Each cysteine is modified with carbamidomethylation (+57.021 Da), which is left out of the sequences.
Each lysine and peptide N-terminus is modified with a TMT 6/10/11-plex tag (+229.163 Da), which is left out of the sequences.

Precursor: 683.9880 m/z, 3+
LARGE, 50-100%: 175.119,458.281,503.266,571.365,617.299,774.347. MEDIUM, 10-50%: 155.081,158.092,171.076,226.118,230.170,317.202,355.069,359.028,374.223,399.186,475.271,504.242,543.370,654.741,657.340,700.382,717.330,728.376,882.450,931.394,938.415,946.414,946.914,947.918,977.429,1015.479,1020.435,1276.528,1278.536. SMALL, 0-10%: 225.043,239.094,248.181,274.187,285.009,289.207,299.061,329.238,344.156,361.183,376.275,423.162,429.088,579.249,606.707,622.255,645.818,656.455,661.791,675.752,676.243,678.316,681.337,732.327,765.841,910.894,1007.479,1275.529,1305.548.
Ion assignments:
175.119  y1+
361.183  y3+
617.299  y6+
661.791  y13++
774.347  y16++
317.202  b1+
374.223  b2+
503.266  b3+
657.340  b5+
728.376  b6+
882.450  b8+
158.092  y1-NH3+
344.156  y3-NH3+
1020.435  y10-NH3+
1305.548  y13-NH3+
765.841  y16-NH3++
289.207  a1+
475.271  a3+
700.382  a6+
678.316  parent-NH3+++
155.081  internal-PG
171.076  internal-P(ox)G
226.118  internal-PGA
230.170  tag ion
First choice: SGEPGAPGMP(ox)GLDGAQGER and a sodium ion in place of a proton (+21.982 Da), position not fixed by the fragments [0.90]
Protein match: Type I collagen (A0A3G1ZIU1)
Residues: 855-873
Neutral mass: 2048.942 Da

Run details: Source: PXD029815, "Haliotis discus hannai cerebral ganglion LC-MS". The sample material stems from Haliotis discus hannai. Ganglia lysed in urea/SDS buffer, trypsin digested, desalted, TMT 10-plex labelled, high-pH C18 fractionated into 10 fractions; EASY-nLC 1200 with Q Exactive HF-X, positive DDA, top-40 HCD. Recorded for this sample: run type: fraction series; material: cerebral ganglion; time of day: 00:00 (group D) and 12:00 (group L) mixed in TMT set. The protease here was trypsin. Which fragmentation method? HCD.